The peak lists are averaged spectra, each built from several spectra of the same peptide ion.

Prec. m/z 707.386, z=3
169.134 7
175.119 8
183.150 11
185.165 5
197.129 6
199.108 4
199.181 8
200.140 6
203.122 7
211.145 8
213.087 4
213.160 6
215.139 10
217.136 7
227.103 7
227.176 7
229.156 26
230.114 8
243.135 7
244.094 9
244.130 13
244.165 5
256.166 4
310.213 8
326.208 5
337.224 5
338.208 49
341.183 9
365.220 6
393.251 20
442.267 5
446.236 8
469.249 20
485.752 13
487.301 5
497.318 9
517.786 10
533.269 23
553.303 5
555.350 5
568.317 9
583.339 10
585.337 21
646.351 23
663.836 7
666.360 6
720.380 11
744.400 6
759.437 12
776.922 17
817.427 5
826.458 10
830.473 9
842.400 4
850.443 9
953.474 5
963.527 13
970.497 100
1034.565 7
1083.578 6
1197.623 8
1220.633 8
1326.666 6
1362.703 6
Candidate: Q[Gln->pyro-Glu]LLMVLLENIPEQESRPK
Certainty: 99%
Other candidates: none
Molecular formula: C94H158N24O29S
Bond coverage: 11 of 17
Fragment annotation:
- IP-CO internal, 183.15
- VL-CO internal, 185.17
- a2, 197.13
- PE-CO internal, 199.11
- LL-CO internal, 199.18
- IP internal, 211.15
- VL internal, 213.16
- LE-CO internal, 215.14
- PE internal, 227.10
- LL internal, 227.18
- LE internal, 243.14
- EN internal, 244.09
- y2, 244.17
- a3, 310.21
- b3, 338.21
- b4, 469.25
- y8 2+, 485.75
- y4, 487.30
- b5, 568.32
- y11 2+, 663.84
- y12 2+, 720.38
- y6, 744.40
- y13 2+, 776.92
- y14 2+, 826.46
- y8-NH3, 953.47
- y8, 970.50
- y9, 1083.58
- y10, 1197.62
- y11, 1326.67

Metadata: This sample is of Escherichia coli origin. Frag. method: HCD.